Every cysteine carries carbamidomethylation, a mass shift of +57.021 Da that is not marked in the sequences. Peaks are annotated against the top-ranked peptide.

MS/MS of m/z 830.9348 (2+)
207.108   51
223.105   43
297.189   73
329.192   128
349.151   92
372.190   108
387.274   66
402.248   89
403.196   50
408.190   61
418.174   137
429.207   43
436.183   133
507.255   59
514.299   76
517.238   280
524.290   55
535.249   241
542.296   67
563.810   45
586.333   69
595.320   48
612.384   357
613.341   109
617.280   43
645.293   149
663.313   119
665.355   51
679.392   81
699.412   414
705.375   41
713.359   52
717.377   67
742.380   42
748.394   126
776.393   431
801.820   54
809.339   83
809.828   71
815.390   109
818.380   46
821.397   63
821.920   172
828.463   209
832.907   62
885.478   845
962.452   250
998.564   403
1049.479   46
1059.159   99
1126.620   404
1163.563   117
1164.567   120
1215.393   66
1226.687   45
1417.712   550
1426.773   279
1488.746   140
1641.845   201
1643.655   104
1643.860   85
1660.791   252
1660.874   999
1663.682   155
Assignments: b4 349.151; GSVQ internal 372.190; y4 402.248; a5 408.190; b5-H2O 418.174; b5 436.183; a6 507.255; b6-H2O 517.238; b6 535.249; y11 2+ 563.810; y6 612.384; y12 2+ 613.341; b7-H2O 645.293; b7 663.313; y7 699.412; y15-NH3 2+ 705.375; a8 748.394; b8 776.393; b9-H2O 815.390; parent-H2O 2+ 821.920; y8 828.463; y9 885.478; b10 962.452; y10 998.564; b11 1049.479; y11 1126.620; y15 1426.773; parent 1660.874
Peptide call: AYGGSVQLGESPLGGLR, probability 99%
Modifications: none
Molecular formula: C72H117N21O24
Monoisotopic mass: 1659.8580 Da
Precursor mass error: -1.8 ppm
Organism: Caulobacter vibrioides
Observed mass: 1659.855 Da
Order not fixed by the main ion series: A1-Y2, P12-L13, G14-R17

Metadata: The specimen is from Caulobacter vibrioides NA1000. Experimental condition: strain: NA1000; material: whole cells. The digest was prepared with trypsin. The data come from timsTOF Pro.